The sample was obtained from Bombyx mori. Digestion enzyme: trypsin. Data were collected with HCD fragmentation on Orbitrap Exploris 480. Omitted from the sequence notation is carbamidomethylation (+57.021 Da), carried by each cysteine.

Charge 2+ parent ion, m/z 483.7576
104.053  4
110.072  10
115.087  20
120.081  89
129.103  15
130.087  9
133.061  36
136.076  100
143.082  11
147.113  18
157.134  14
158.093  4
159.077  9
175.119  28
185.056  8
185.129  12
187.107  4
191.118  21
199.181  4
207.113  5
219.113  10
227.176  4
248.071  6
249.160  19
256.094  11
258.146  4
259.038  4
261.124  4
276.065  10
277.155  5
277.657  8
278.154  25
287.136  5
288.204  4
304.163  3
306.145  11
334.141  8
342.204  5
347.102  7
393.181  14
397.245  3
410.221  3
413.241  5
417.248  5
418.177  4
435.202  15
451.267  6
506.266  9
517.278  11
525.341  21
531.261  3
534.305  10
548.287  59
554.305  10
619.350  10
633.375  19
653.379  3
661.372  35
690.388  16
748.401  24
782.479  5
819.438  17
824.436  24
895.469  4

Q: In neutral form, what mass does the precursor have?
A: 965.501 Da = 2 × (m/z − 1.00728).

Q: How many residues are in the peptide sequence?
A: 8 amino acid residues.

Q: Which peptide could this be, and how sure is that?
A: AAYILMER
Conf.: near certain, 99%

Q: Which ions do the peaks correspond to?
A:
imm. Y	136.076
y4	548.287
y5	661.372
y1	175.119
a3	278.154
y6	824.436
a2	115.087
y3	435.202
b3	306.145
b2	143.082
y2-NH3	287.136
imm. M	104.053
y3-NH3	418.177
y7	895.469
y1-NH3	158.093
y4-NH3	531.261
y2	304.163
Likely interfering peptide: DCALIDMK (2+, m/z 483.23): y1 147.113, b2 276.065, b3 347.102, y3 393.181, y4 506.266, y5 619.350, y6 690.388